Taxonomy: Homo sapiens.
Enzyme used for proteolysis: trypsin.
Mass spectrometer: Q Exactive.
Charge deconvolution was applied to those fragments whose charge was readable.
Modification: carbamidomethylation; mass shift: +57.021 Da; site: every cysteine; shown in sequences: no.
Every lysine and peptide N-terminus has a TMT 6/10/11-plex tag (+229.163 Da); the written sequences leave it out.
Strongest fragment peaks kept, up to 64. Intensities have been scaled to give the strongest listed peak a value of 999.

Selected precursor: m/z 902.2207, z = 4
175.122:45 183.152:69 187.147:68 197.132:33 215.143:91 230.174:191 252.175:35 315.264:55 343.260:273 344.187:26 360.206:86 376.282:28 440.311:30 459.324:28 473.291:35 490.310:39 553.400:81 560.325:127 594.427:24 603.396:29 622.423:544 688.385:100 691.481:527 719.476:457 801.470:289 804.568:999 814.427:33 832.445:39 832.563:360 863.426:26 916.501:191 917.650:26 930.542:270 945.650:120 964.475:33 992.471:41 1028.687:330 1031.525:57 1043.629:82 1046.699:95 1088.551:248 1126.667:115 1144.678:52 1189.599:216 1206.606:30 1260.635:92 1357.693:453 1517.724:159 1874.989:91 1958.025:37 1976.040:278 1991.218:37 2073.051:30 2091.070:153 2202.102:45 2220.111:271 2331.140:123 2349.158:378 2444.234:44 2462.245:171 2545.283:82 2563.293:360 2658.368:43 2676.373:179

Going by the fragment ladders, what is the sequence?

Given a precursor m/z of 902.2207 and a charge of 4+, the neutral mass equals 3604.854 Da.

y series, C-terminal residue first, counted from water plus a proton (19.018):
y1 175.122: +156.104 = R
y3 360.206: +185.084 = possibly A + N, or G + Q
y4 473.291: +113.085 = L/I
y5 560.325: +87.034 = S
y6 688.385: +128.060 = Q
y7 801.470: +113.085 = L/I
y8 916.501: +115.031 = D
y9 1031.525: +115.024 = D
y10 1088.551: +57.026 = G
y11 1189.599: +101.048 = T
y12 1260.635: +71.036 = A
y13 1357.693: +97.058 = P
y14 1517.724: +160.031 = C(+57.02)
y15 1874.989: +357.265 = K(+229.16)
y16 1976.040: +101.051 = T
y17 2091.070: +115.030 = D
y18 2220.111: +129.041 = E
y19 2349.158: +129.047 = E
y20 2462.245: +113.087 = L/I
y21 2563.293: +101.048 = T
y22 2676.373: +113.080 = L/I
Mass difference, last y ion to MH+: 929.49 = an unresolved gap

For the b series, read from the N-terminus and start from a proton (1.007):
b1 343.260: +342.253 = L/I with the terminal +229.16
b2 440.311: +97.051 = P
b3 553.400: +113.089 = L/I
b 930.542: +377.142 = an unresolved gap
b 1043.629: +113.087 = L/I
b 1144.678: +101.049 = T

Partial sequence: LPL[377.142 Da]LTLEEDTKCPATGDDLQSL[185.084 Da]R. Leu and Ile weigh the same, so both are written L.

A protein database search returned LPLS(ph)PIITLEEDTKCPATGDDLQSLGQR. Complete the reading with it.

377.142 Da is S(ph)PI, whose residues add up to 377.135.
185.084 Da is GQ, whose residues add up to 185.080.
Total: 3604.847 Da calculated, 3604.854 Da from the precursor.

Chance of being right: 0.99
Explained peaks: 175.12: y1 +R, 360.21: y3 +GQ, 473.29: y4 +L, 560.33: y5 +S, 688.39: y6 +Q, 801.47: y7 +L, 916.50: y8 +D, 1031.53: y9 +D, 1088.55: y10 +G, 1189.60: y11 +T, 1260.64: y12 +A, 1357.69: y13 +P, 1517.72: y14 +C, 1874.99: y15 +K, 1976.04: y16 +T, 2091.07: y17 +D, 2220.11: y18 +E, 2349.16: y19 +E, 2462.25: y20 +L, 2563.29: y21 +T, 2676.37: y22 +I, 343.26: b1 +L, 440.31: b2 +P, 553.40: b3 +L, 930.54: b6 +S(ph)PI, 1043.63: b7 +I, 1144.68: b8 +T, 1958.03: y16-H2O, 2073.05: y17-H2O, 2202.10: y18-H2O, 2331.14: y19-H2O, 2444.23: y20-H2O, 2545.28: y21-H2O, 2658.37: y22-H2O, 622.42: b4-H3PO4, 719.48: b5-H3PO4, 832.56: b6-H3PO4, 945.65: b7-H3PO4, 1046.70: b8-H3PO4, 1126.67: b8-H2O, 1991.22: b14-H3PO4, 315.26: a1, 187.15: int IT-CO, 197.13: int IT-H2O, 215.14: int IT, 344.19: int TLE, 459.32: int TK, 230.17: intact tag